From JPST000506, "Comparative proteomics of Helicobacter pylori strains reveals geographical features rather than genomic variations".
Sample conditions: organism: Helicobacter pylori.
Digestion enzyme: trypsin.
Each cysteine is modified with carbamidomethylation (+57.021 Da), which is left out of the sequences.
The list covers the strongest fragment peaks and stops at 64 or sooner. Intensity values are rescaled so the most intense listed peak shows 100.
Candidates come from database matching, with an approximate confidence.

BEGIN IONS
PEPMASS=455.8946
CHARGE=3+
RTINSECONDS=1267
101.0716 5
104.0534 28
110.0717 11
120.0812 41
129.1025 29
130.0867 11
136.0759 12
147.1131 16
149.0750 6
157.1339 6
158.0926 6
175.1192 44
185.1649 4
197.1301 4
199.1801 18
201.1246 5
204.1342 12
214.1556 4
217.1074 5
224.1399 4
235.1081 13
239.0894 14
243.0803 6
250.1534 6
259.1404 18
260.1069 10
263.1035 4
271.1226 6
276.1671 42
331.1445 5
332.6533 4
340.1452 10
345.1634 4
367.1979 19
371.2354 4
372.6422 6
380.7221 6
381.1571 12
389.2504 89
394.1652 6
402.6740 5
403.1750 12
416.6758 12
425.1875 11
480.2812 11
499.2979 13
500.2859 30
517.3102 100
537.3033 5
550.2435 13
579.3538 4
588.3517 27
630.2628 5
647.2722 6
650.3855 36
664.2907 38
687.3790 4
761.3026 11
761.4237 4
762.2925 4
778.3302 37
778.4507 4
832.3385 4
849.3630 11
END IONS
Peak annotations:
| m/z | ion |
|---|---|
| 517.3102 | y4 |
| 389.2504 | y3 |
| 175.1192 | y1 |
| 276.1671 | y2 |
| 120.0812 | imm F |
| 664.2907 | b5 |
| 778.3302 | b6 |
| 500.2859 | y4-17 |
| 104.0534 | imm M |
| 588.3517 | y5 |
| 259.1404 | y2-17 |
| 499.2979 | y4-18 |
| 550.2435 | b4 |
| 235.1081 | int(DF-28) |
| 403.1750 | b3 |
| 381.1571 | b6-17^2 |
| 416.6758 | b7-17^2 |
| 425.1875 | b7^2 |
| 849.3630 | b7 |
| 761.3026 | b6-17 |
| 271.1226 | b2-17 |
| 250.1534 | y4-18^2 |
| 158.0926 | y1-17 |
| 101.0716 | imm Q |
| 332.6533 | b5^2 |
| 263.1035 | int(DF) |
| 832.3385 | b7-17 |
| 371.2354 | y3-18 |
Best hit: MRDFNNAQITR
Confidence: confident
Modified residues: none | Error: +0.0 ppm | Protein match: DNA repair protein RecN (recN, O25943) | Position in protein: 1-11 | Precursor neutral mass: 1364.662 Da
Likely co-fragmented peptide: MQAVIYGK (2+, m/z 455.25): y1 147.1131, y2 204.1342, b2 260.1069, b3 331.1445, y3 367.1979, y4 480.2812, y5 579.3538, y6 650.3855, y7 778.4507